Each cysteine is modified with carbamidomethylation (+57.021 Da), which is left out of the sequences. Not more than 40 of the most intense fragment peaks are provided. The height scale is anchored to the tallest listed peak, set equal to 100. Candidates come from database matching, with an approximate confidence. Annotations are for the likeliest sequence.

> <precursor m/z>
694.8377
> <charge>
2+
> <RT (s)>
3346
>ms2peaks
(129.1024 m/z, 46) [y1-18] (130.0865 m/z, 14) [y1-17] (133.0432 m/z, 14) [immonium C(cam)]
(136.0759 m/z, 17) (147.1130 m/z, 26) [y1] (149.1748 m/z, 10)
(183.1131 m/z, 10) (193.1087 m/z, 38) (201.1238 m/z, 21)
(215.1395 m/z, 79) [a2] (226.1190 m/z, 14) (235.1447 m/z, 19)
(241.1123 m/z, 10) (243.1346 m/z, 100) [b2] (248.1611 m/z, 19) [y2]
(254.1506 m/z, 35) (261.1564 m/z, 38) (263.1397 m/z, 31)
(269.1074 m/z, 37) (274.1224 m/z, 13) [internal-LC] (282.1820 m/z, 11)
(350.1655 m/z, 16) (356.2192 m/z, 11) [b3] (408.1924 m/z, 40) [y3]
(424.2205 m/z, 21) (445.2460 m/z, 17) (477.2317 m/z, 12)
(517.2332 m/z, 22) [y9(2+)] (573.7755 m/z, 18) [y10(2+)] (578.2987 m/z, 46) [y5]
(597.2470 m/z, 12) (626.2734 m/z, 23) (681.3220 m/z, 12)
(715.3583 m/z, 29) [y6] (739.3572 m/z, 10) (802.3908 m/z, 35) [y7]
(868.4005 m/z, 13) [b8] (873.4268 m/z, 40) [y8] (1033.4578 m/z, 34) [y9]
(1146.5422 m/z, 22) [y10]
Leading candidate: LELCASHGICTK
ID confidence: near certain
Formula: C57H97N17O19S2 | Theoretical neutral mass: 1387.6588 Da | Matched intensity: 60% | Cleavages seen: 10 of 11 | Organism: Fusobacterium nucleatum | Order not fixed by the main ion series: L1-E2

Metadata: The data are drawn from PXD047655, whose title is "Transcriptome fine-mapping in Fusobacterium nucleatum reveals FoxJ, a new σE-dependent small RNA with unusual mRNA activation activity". The sample comes from Fusobacterium nucleatum subsp. nucleatum ATCC 23726. Conditions of this sample: strain: ATCC 23726; material: cells; genome: NZ_CP028109.1. The sample was digested using trypsin. Instrument: Orbitrap Fusion; fragmentation: HCD.